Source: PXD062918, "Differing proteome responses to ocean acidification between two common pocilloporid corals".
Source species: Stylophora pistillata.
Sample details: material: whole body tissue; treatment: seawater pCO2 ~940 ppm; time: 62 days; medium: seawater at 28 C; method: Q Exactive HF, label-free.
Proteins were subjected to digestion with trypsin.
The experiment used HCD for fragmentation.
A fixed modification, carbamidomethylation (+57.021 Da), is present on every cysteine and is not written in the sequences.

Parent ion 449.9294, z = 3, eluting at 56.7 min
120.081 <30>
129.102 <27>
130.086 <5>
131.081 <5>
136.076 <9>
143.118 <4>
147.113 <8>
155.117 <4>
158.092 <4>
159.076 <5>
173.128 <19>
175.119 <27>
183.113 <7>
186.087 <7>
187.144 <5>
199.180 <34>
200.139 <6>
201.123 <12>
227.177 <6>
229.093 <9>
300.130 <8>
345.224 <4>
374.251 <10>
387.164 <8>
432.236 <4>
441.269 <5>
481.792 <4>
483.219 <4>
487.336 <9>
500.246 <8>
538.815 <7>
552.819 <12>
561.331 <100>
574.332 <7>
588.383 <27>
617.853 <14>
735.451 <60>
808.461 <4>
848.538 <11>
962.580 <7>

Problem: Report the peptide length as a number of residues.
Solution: Residues: 12.

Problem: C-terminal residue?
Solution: R, arginine.

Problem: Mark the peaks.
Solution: 175.119 -> y1 | 374.251 -> y3 | 487.336 -> y4 | 588.383 -> y5 | 735.451 -> y6 | 848.538 -> y7 | 962.580 -> y8 | 481.792 -> y8(2+) | 538.815 -> y9(2+) | 574.332 -> y10(2+) | 617.853 -> y11(2+) | 201.123 -> b2 | 500.246 -> b5 | 158.092 -> y1-NH3 | 183.113 -> b2-H2O | 483.219 -> b5-NH3 | 173.128 -> a2 | 131.081 -> SA-CO internal | 159.076 -> SA internal | 186.087 -> AN internal | 200.139 -> AK internal | 229.093 -> NN internal | 300.130 -> ANN internal | 387.164 -> SANN internal | 120.081 -> Imm-F

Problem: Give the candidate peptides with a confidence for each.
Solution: {"LSANNIFTIAKR": "99%"}

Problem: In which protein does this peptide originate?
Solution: AP complex subunit beta (AP1B1, A0A2B4SRE9), residues 875 to 886.

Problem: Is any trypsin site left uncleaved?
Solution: 1 (after K11).

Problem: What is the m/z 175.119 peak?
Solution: Assignment for m/z 175.119: y1, i.e. the last residue (R), charge 1+.